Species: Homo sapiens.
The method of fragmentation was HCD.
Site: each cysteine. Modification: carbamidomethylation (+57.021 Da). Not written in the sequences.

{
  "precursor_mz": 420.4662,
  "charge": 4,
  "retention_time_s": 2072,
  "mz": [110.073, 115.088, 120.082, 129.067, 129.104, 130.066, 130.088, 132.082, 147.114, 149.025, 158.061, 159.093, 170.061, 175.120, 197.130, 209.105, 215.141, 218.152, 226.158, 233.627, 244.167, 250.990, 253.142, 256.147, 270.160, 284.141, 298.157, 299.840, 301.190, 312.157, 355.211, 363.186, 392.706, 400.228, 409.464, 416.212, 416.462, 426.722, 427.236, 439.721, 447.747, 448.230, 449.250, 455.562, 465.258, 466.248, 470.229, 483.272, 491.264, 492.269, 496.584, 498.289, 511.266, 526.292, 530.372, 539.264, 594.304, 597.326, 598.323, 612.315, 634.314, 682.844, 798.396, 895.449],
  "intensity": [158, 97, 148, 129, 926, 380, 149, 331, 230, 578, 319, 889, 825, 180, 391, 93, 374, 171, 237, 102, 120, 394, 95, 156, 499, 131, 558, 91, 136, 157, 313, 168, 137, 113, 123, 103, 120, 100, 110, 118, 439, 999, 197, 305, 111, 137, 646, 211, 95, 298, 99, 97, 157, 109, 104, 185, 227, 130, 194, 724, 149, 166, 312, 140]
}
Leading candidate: WKPKEDPWEQHAK - high, 99%
Mods: none | Calculated monoisotopic mass: 1677.8263 Da | Residues whose order the peaks leave open: W1-K2, K4-D6
Peak identities: 110.073 -> immonium H, 129.104 -> y1-H2O, 130.088 -> y1-NH3, 147.114 -> y1, 159.093 -> immonium W, 218.152 -> y2, 233.627 -> y4-NH3++, 298.157 -> b2-NH3, 355.211 -> y3, 392.706 -> b6++, 416.212 -> parent-NH3++++, 416.462 -> parent-NH3++++ isotope, 448.230 -> y7++, 455.562 -> y11+++, 465.258 -> y4-H2O, 466.248 -> y4-NH3, 470.229 -> internal PKED, 483.272 -> y4, 594.304 -> y5-H2O, 612.315 -> y5, 634.314 -> y10++, 682.844 -> y11++, 798.396 -> y6, 895.449 -> y7